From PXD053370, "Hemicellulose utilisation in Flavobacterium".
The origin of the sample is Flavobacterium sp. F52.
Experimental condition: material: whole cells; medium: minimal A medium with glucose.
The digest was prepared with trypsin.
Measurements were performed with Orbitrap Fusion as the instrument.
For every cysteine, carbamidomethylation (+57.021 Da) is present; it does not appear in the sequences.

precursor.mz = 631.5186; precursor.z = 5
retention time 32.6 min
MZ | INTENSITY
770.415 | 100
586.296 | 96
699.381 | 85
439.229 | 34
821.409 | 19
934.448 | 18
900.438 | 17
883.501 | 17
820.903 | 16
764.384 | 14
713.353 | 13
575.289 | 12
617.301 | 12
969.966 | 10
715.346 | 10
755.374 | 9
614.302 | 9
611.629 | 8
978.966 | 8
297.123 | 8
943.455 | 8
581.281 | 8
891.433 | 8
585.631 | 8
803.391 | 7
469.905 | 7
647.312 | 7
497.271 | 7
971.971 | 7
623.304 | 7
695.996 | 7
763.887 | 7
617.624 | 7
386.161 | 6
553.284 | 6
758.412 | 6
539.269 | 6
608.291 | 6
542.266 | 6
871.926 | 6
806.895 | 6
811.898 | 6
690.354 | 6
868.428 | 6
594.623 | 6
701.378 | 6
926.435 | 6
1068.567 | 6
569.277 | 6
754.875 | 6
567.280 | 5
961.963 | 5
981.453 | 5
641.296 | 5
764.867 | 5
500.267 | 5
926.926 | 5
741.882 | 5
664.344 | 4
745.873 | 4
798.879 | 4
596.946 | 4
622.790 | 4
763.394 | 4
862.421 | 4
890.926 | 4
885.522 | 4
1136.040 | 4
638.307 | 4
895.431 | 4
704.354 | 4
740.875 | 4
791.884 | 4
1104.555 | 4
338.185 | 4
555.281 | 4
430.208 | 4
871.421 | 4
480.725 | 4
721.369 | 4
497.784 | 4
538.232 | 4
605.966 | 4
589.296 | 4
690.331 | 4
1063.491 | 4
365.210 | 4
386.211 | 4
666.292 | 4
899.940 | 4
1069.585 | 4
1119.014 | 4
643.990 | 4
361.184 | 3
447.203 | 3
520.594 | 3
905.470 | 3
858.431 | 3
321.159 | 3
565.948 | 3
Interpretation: EKKEEIFAQHGGATNTGSAEGQIALFTYR, 0.99
Elemental formula: C138H213N39O46
Calculated mass: 3152.5527 Da
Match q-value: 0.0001
Observed mass: 3152.557 Da
Residues whose order the peaks leave open: E1-G12, G21-Q22, Y28-R29
Fragment annotation: y6 at 770.415, y4 at 586.296, y5 at 699.381, y3 at 439.229, b15++ M+1 at 821.409, b18-H2O++ at 934.448, y17++ at 900.438, y7 at 883.501, b15++ at 820.903, b13++ at 713.353, b19-H2O++ at 969.966, b14-NH3++ at 755.374, b19++ at 978.966, b18++ at 943.455, b16+++ at 581.281, b17-NH3++ at 891.433, b4-H2O at 497.271, b20+++ at 695.996, b14++ at 763.887, b16++ M+1 at 871.926, b15-H2O++ at 811.898, y9 at 1068.567, y4-NH3 at 569.277, b14-H2O++ at 754.875, internal KEEI at 500.267, b16-H2O++ at 862.421, b17-H2O++ at 890.926, b22++ at 1136.040, b13-H2O++ at 704.354, y2 at 338.185, b16++ at 871.421, b21-NH3++ at 1063.491, b17++ at 899.940, y2-NH3 at 321.159